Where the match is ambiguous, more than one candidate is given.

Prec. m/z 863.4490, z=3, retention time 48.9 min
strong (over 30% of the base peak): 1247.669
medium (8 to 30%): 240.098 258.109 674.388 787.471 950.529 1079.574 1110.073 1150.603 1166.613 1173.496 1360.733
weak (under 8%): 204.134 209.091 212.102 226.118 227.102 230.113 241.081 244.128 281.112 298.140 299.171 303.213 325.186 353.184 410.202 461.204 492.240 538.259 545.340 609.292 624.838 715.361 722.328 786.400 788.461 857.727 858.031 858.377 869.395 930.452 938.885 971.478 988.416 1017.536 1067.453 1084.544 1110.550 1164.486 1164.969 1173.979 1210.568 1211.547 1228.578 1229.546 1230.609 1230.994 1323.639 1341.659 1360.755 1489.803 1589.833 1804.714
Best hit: EQLGQAEDKTQLPAEYIELEKR 99%
Modifications: none | Error: +4.7 ppm | Matched intensity: 63% | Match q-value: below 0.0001 | From protein: BAR domain-containing protein (SMACR_12585, A0A8S9A0N5) | Taxon: Sordaria macrospora | Stretches of unproven order: E1-Q2, L3-K9, T10-Q11, L19-E20, K21-R22
Explained peaks: [(303.213, "y2"), (545.340, "y4"), (674.388, "y5"), (787.471, "y6"), (950.529, "y7"), (1079.574, "y8"), (1150.603, "y9"), (1247.669, "y10"), (1360.755, "y11"), (1589.833, "y13"), (258.109, "b2"), (1228.578, "b11"), (1341.659, "b12"), (240.098, "b2-H2O"), (241.081, "b2-NH3"), (353.184, "b3-H2O"), (410.202, "b4-H2O"), (538.259, "b5-H2O"), (609.292, "b6-H2O"), (1210.568, "b11-H2O"), (1211.547, "b11-NH3"), (1323.639, "b12-H2O"), (230.113, "a2"), (244.128, "DK internal"), (298.140, "PAE internal"), (299.171, "QLG internal"), (461.204, "PAEY internal")]

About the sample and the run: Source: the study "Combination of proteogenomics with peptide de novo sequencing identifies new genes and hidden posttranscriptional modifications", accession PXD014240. Species of origin: Sordaria macrospora. Recorded for this sample: strain: R19027 (wild type); genotype: wild type; genome: PRJNA391581; material: mycelium; time: 7 days; medium: BMM liquid medium; method: trypsin digestion, pH 8. Protein cleavage by trypsin.